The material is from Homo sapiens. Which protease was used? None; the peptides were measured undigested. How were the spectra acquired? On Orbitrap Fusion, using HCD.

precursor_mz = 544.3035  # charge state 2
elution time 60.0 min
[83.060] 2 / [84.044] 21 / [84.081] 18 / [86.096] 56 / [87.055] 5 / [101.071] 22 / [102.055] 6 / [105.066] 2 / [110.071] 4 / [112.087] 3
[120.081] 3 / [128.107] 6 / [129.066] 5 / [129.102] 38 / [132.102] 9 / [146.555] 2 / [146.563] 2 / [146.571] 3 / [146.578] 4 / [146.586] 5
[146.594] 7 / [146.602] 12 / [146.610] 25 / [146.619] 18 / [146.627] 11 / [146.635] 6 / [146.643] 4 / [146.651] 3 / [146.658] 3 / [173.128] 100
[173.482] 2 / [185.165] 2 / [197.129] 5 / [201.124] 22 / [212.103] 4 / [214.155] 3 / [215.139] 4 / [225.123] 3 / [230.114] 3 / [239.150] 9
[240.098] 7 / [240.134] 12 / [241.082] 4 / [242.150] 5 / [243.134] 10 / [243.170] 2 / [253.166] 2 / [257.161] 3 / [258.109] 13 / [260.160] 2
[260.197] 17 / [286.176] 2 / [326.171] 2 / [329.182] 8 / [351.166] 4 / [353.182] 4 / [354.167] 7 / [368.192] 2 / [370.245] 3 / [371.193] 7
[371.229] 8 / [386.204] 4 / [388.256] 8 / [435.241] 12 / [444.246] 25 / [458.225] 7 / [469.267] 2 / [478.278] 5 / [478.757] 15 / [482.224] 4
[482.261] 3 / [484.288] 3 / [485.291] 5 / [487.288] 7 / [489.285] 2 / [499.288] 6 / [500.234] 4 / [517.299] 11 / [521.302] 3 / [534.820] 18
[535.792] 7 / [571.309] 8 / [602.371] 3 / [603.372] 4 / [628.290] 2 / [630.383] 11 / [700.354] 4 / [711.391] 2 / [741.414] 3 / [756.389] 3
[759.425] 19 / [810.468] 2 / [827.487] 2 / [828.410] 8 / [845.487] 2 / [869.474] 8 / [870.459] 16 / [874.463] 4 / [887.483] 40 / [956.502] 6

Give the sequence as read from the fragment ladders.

With a charge of 2+, the precursor at m/z 544.3035 amounts to 1086.592 Da as a neutral molecule.

In the y series, reading runs from the C-terminus and begins at water plus a proton (19.018):
y1 132.102: +113.084 = L/I
y2 260.197: +128.095 = K
y3 388.256: +128.059 = Q
y4 517.299: +129.043 = E
y5 630.383: +113.084 = L/I
y6 759.425: +129.042 = E
y7 887.483: +128.058 = Q
From the last y ion to the intact peptide (MH+): 200.12 = possibly L/I + S, or T + V (order not shown)

The b-ion series, read from the N-terminus, with a start of 1.007 (one proton):
b2 201.124: +200.117 = possibly L/I + S, or T + V (order not shown)
b3 329.182: +128.058 = Q
b4 458.225: +129.043 = E
b5 571.309: +113.084 = L/I
b6 700.354: +129.045 = E
b7 828.410: +128.056 = Q
b8 956.502: +128.092 = K
Last b -> MH+ - H2O (whole peptide): 113.09 = L/I

Together the steps give [200.117]QELEQKL, with each open stretch written as its mass. L stands for leucine or isoleucine, which have the same mass.

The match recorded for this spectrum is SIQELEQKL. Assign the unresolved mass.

SI accounts for the 200.117 gap (calc. 200.116).
Its calculated mass is 1086.592 Da, and the precursor gives 1086.592.

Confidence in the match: 0.99
Fragment ions:
84.044 immonium E-H2O
84.081 immonium K-NH3
86.096 immonium L/I
101.071 immonium Q
102.055 immonium E
132.102 y1
173.128 a2
201.124 b2
214.155 internal-IQ-CO
215.139 internal-EL-CO
225.123 internal-EL-H2O
230.114 internal-QE-CO
240.098 internal-QE-H2O
242.150 internal-IQ
243.134 internal-EL
243.170 y2-NH3
257.161 internal-QK
258.109 internal-QE
260.197 y2
329.182 b3
353.182 internal-IQE-H2O
368.192 internal-EQK-H2O
370.245 y3-H2O
371.193 internal-IQE
371.229 y3-NH3
386.204 internal-EQK
388.256 y3
435.241 y7-H2O^2+
444.246 y7^2+
458.225 b4
478.757 b8^2+
499.288 y4-H2O
500.234 internal-QELE
517.299 y4
535.792 parent-NH3^2+
571.309 b5
630.383 y5
700.354 b6
741.414 y6-H2O
759.425 y6
828.410 b7
869.474 y7-H2O
870.459 y7-NH3
887.483 y7
956.502 b8